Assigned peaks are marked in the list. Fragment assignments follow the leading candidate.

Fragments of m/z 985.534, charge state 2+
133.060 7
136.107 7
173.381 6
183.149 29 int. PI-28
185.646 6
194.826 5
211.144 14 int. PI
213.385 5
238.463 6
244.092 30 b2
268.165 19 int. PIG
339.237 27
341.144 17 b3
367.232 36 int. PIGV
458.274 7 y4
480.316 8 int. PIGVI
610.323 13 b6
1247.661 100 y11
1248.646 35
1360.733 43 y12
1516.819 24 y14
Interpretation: DQPIGVIPIDSIYTPVSR
Certainty: fairly high
PTMs: none
Explained intensity: 77%
Cleavages seen: 6 of 17
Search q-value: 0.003
Organism: Bacillus subtilis
Specificity: one end was not made by the enzyme

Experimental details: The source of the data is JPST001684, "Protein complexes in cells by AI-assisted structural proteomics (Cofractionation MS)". This sample is of Bacillus subtilis subsp. subtilis str. 168 origin. Experimental condition: strain: 168. Proteolysis was carried out with trypsin. Source instrument: Q Exactive.